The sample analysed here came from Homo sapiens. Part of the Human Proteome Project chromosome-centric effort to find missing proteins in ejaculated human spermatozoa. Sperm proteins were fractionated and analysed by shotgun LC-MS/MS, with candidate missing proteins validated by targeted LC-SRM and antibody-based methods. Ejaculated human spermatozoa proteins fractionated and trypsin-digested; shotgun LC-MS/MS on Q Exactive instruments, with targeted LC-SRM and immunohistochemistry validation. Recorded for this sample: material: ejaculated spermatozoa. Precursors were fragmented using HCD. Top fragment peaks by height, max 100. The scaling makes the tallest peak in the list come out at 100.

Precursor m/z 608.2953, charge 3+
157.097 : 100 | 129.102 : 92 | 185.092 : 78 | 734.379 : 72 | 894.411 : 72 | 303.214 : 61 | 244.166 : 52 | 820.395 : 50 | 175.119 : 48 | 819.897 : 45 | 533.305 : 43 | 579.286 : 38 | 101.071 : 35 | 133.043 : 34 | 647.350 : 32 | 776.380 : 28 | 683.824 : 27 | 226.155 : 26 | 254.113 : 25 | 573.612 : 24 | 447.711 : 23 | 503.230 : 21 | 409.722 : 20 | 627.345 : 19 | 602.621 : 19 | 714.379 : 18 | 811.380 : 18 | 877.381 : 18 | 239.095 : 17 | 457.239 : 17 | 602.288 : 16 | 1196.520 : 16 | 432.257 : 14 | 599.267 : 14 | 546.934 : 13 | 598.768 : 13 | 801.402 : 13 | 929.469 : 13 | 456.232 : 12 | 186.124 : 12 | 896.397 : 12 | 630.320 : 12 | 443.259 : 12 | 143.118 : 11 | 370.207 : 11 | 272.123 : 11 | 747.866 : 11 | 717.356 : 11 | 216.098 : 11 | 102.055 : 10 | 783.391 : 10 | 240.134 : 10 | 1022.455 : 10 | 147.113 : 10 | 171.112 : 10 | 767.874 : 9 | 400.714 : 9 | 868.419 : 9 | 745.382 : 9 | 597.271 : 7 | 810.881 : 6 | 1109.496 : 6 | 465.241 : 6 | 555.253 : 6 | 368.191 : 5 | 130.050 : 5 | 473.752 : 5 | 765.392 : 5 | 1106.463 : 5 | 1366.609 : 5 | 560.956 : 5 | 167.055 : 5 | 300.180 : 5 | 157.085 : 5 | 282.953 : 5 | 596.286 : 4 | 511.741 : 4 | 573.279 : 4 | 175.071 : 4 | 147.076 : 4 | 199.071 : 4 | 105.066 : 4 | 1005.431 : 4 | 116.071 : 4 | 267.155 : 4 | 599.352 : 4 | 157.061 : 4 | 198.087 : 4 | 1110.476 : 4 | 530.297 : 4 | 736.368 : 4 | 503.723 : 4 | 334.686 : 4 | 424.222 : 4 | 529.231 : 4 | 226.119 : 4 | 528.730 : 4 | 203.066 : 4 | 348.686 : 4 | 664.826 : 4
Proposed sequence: SPSGKGLSSQC(cam)SNTEKR
Conf.: 0.99
Not ruled out: none close
Modifications: carbamidomethylation on C11
Molecular formula: C71H123N25O29S
Calculated mass: 1821.8639 Da
Precursor mass error: +0.1 ppm
Share of listed intensity explained: 75%
Bonds covered: 15 of 16
Taxon: Homo sapiens
Peak assignments: {"y1 +R": 175.12, "y2 +K": 303.21, "y3 +E": 432.26, "y4 +T": 533.31, "y4^2": 267.16, "y5 +N": 647.35, "y6 +S": 734.38, "y7 +C(cam)": 894.41, "y7^2": 447.71, "y8 +Q": 1022.46, "y8^2": 511.74, "y9 +S": 1109.50, "y9^2": 555.25, "y10 +S": 1196.52, "y10^2": 598.77, "y12^2 +GL": 683.82, "y13^2 +K": 747.87, "y14^2 +G": 776.38, "y15^2 +S": 819.90, "y15^3": 546.93, "y16^2 +P": 868.42, "y16^3": 579.29, "b2 +SP": 185.09, "b3 +S": 272.12, "b5 +GK": 457.24, "b7 +GL": 627.35, "b8 +S": 714.38, "b9 +S": 801.40, "b10 +Q": 929.47, "b10^2": 465.24, "y5-NH3": 630.32, "y6-NH3": 717.36, "y7-NH3": 877.38, "y8-NH3": 1005.43, "y8-NH3^2": 503.23, "y14-NH3^2": 767.87, "y15-H2O^2": 810.88, "y15-NH3^2": 811.38, "b3-H2O": 254.11, "b8-H2O^2": 348.69, "b9-H2O": 783.39, "b10-H2O^2": 456.23, "a2": 157.10, "a7": 599.35, "parent-H2O^3": 602.29, "parent-NH3^3": 602.62, "internal GL-CO": 143.12, "internal SS-CO": 147.08, "internal SS-H2O": 157.06, "internal GL": 171.11, "internal SS": 175.07, "internal GK": 186.12, "internal SQ-H2O": 198.09, "internal SQ": 216.10, "internal PSGK": 370.21, "imm Q": 101.07, "imm E": 102.06, "imm C(cam)": 133.04, "y10^2+i": 599.27, "y15^2+i": 820.40}